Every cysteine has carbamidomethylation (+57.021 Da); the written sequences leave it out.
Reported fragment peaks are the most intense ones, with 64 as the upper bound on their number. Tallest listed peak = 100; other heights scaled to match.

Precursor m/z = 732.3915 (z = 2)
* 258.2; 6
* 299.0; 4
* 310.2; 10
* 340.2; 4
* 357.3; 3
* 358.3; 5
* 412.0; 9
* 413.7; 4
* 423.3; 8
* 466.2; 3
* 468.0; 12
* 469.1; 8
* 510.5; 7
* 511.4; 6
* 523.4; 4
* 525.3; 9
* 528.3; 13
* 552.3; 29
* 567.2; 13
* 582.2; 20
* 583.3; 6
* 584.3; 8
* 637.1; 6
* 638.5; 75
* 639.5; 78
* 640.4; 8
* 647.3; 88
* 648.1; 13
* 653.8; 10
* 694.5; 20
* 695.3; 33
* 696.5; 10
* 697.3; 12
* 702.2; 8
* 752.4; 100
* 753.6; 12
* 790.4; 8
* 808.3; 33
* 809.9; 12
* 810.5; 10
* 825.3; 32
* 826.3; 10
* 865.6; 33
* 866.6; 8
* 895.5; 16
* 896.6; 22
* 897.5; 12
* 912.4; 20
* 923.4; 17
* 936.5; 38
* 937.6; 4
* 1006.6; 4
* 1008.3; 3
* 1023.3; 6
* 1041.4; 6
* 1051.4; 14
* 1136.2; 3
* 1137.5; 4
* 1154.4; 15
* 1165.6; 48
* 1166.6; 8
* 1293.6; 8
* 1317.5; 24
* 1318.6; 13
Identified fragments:
310.2,y2 +YK
423.3,y3 +L
552.3,y4 +E
639.5,y5 +S
752.4,y6 +L
865.6,y7 +I
936.5,y8 +A
1051.4,y9 +D
1165.6,y10 +N
1293.6,y11 +Q
647.3,y11^2
697.3,y12^2 +V
299.0,b3 +AVQ
528.3,b5 +ND
825.3,b8 +AIL
912.4,b9 +S
1041.4,b10 +E
1154.4,b11 +L
1317.5,b12 +Y
638.5,y11-H2O^2
582.2,b6-NH3
695.3,b7-NH3
895.5,b9-NH3
1137.5,b11-NH3
640.4,y5 13C
696.5,b7-NH3 13C
753.6,y6 13C
826.3,b8 13C
866.6,y7 13C
937.6,y8 13C
1166.6,y10 13C
1318.6,b12 13C
Top candidate: AVQNDAILSELYK 99%
Molecular formula: C65H106N16O22
Calculated mass: 1462.7668 Da
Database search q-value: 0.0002
Protein: Protein DltD (dltD, P39578)
Species: Bacillus subtilis
Precursor neutral mass: 1462.768 Da
Order not fixed by the main ion series: none

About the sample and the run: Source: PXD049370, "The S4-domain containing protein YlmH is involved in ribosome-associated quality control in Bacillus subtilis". Organism: Bacillus subtilis subsp. subtilis str. 168. Recorded for this sample: strain: 168; material: cells; medium: LB; extract: anti-FLAG affinity pull-down, in-gel tryptic digest. The digestion used trypsin. Instrument: Q Exactive Plus. The fragment scans are low resolution (about ±0.5 m/z).